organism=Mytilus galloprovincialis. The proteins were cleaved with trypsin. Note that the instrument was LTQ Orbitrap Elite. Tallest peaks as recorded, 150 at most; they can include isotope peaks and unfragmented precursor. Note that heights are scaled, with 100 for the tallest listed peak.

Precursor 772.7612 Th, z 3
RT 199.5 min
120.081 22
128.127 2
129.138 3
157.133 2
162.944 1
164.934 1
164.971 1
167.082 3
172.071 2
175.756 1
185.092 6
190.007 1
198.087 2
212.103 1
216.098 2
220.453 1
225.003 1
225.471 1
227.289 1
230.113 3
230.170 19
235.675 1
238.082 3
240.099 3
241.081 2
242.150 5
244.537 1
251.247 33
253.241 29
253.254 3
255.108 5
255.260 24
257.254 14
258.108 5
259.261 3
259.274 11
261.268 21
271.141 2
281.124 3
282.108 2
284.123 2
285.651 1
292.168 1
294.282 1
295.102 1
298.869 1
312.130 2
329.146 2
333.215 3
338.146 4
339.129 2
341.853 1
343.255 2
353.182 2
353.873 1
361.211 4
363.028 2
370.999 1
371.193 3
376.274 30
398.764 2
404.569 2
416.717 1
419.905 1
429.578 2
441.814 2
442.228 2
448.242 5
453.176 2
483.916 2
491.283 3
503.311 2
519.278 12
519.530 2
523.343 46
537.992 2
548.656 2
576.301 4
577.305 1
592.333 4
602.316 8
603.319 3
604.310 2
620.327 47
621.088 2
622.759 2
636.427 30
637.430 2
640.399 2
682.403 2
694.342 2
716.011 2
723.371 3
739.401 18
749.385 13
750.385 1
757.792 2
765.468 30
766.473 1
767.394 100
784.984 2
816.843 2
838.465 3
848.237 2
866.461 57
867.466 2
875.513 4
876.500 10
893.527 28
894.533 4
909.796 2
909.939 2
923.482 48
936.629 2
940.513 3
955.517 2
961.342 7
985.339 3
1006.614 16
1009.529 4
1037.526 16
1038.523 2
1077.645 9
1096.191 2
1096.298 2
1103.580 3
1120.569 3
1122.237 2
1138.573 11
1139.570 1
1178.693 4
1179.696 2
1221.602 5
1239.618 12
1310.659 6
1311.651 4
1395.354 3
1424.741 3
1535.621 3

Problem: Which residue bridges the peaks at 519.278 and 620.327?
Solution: Subtraction gives 101.049, which matches the residue mass of threonine (T) (101.048).

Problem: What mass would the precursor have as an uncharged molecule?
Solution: Take the m/z, subtract 1.00728, multiply what remains by 3, and you get 2315.262 Da.

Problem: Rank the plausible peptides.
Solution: (tmt)-MSATFVGNTTAIQELFK(tmt)
ID confidence: 0.99

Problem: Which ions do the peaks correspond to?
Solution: 767.39 [b_5], 866.46 [b_6], 923.48 [b_7], 620.33 [b_4], 523.34 [y_2], 765.47 [y_4], 376.27 [y_1], 636.43 [y_3], 893.53 [y_5], 120.08 [F immonium], 230.17 [cleaved tag], 739.40 [a_5], 1037.53 [b_8], 1006.61 [y_6], 749.39 [b_5-H2O], 1239.62 [b_10], 519.28 [b_3], 1138.57 [b_9], 876.50 [y_5-NH3], 1077.65 [y_7], 602.32 [b_4-H2O], 1310.66 [b_11], 448.24 [b_2], 258.11 [internal-QE], 242.15 [internal-IQ], 1221.60 [b_10-H2O], 1009.53 [a_8], 1178.69 [y_8], 361.21 [b_1], 592.33 [a_4], 1311.65 [b_11 M+1], 894.53 [y_5 M+1], 875.51 [y_5-H2O], 838.47 [a_6], 491.28 [a_3], 1120.57 [b_9-H2O], 371.19 [internal-IQE], 240.10 [internal-QE-H2O], 333.22 [a_1], 129.14 [reporter ion], 603.32 [b_4-H2O M+1], 230.11 [internal-QE-CO], 867.47 [b_6 M+1], 1179.70 [y_8 M+1], 198.09 [internal-NT-H2O], 1038.52 [b_8 M+1], 271.14 [internal-VGN], 216.10 [internal-NT], 353.18 [internal-IQE-H2O], 128.13 [reporter ion], 172.07 [internal-GN], 637.43 [y_3 M+1], 442.23 [internal-AIQE], 750.39 [b_5-H2O M+1], 766.47 [y_4 M+1], 1139.57 [b_9 M+1]

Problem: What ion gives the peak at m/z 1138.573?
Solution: m/z 1138.573, ion b_9, the first 9 residues (MSATFVGNT), charge 1+.

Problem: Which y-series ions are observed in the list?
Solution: y1, y2, y3, y4, y5, y6, y7 and y8.